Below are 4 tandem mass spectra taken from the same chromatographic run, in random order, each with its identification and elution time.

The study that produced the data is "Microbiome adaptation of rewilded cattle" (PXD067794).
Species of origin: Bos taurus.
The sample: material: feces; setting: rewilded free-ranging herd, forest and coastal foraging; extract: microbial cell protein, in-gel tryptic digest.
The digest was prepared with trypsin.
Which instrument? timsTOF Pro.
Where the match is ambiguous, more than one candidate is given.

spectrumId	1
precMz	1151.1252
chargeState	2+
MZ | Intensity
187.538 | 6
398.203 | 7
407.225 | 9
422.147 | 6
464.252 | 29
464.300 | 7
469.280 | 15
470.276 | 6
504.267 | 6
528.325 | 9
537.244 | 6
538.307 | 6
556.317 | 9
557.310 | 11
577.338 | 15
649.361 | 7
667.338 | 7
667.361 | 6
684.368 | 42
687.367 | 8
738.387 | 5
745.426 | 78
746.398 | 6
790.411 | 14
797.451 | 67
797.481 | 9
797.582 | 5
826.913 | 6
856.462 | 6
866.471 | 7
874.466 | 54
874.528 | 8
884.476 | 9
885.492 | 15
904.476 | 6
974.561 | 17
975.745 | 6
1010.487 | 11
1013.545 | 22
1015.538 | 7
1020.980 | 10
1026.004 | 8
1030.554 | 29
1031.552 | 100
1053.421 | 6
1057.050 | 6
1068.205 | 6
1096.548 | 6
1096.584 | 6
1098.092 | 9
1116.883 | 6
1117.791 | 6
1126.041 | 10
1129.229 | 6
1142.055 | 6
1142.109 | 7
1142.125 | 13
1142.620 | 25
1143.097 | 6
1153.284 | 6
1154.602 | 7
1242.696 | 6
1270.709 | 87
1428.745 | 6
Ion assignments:
407.225 y3 +PYK
464.252 y4 +G
577.338 y5 +L
745.426 y7 +PA
874.466 y8 +E
1270.709 y12
1030.554 y20++
469.280 b5
556.317 b6 +S
684.368 b7 +Q
797.451 b8 +L
884.476 b9 +S
1031.552 b10 +F
856.462 y8-H2O
538.307 b6-H2O
667.338 b7-NH3
866.471 b9-H2O
1013.545 b10-H2O
1142.125 parent-H2O++
1142.620 parent-NH3++
Best hit: LQGGLSQLSFPLSVEPALGPYK
Estimated probability: 99%
Close rivals: none
Eluted at 77.1 min

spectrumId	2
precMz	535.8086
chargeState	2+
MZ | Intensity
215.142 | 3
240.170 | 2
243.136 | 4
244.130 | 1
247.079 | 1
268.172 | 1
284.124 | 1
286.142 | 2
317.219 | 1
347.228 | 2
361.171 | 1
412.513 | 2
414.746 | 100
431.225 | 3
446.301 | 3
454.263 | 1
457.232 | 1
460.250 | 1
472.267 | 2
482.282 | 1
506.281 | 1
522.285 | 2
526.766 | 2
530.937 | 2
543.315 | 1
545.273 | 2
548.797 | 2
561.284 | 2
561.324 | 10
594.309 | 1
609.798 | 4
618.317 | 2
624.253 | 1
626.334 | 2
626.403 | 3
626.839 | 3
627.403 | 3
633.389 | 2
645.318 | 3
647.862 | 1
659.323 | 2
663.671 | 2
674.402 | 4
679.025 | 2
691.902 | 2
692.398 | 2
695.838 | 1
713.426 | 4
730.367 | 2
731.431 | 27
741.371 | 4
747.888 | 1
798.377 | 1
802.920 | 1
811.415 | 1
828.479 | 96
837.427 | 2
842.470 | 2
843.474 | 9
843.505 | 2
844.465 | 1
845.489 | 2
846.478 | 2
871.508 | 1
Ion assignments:
347.228 y3 +SLK
446.301 y4 +V
561.324 y5 +D
674.402 y6 +L
731.431 y7 +G
828.479 y8 +P
414.746 y8++
243.136 b2 +LE
811.415 b8
543.315 y5-H2O
713.426 y7-H2O
215.142 a2
284.124 int(EPG)
286.142 int(GLD)
Best hit: LEPGLDVSLK
Estimated probability: 99%
Close rivals: none
Eluted at 43.0 min

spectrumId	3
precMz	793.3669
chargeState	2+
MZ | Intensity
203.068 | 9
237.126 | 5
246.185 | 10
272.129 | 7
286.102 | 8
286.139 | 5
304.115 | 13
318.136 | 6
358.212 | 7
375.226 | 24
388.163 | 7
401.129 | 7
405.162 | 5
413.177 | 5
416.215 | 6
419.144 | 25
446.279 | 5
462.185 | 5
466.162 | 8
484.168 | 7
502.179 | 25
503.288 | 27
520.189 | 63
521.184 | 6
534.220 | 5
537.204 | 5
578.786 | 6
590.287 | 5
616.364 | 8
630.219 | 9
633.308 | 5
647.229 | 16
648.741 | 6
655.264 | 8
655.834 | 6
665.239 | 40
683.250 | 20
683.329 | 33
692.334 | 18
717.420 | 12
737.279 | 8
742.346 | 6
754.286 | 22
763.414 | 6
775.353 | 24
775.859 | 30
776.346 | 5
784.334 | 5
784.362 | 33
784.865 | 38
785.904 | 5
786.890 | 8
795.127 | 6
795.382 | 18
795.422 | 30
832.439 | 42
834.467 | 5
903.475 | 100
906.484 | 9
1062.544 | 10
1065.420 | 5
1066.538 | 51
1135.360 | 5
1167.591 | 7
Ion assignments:
246.185 y2 +VK
375.226 y3 +E
503.288 y4 +Q
616.364 y5 +L
717.420 y6 +T
832.439 y7 +D
903.475 y8 +A
1066.538 y9 +Y
1167.591 y10 +T
692.334 y12++ +TD
203.068 b2 +DS
304.115 b3 +T
419.144 b4 +D
520.189 b5 +T
683.250 b6 +Y
754.286 b7 +A
633.308 y11-NH3++
683.329 y12-H2O++
286.102 b3-H2O
401.129 b4-H2O
502.179 b5-H2O
665.239 b6-H2O
1065.420 b10-H2O
784.362 parent-H2O++
784.865 parent-NH3++
405.162 int(STDT)
Best hit: DSTDTYADTLQEVK
Estimated probability: 99%
Close rivals: none
Eluted at 37.8 min

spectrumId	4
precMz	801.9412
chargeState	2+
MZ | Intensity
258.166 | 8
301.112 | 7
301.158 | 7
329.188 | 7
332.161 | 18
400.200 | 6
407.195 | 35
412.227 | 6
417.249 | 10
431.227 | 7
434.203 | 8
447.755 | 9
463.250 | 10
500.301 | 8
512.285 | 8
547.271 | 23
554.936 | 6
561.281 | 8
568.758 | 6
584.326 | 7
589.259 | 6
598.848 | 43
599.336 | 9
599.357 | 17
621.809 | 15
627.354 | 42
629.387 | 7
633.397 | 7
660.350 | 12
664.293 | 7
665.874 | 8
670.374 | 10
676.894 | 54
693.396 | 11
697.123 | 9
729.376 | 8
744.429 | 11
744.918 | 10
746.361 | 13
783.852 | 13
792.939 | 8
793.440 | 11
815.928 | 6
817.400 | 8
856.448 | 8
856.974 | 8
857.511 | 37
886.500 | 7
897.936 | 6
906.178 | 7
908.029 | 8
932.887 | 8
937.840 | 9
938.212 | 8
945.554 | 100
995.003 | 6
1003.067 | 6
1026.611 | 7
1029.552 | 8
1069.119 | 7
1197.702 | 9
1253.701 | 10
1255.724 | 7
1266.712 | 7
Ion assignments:
417.249 y3 +LER
629.387 y5 +LV
744.429 y6 +D
857.511 y7 +L
598.848 y10++ +PEI
1253.701 y11 +G
627.354 y11++
676.894 y12++ +V
407.195 b4
746.361 b7 +PEI
332.161 b3-H2O
792.939 parent-H2O++
793.440 parent-NH3++
Best hit: YSVGPEILDLVLER
Estimated probability: 99%
Close rivals: none
Eluted at 78.7 min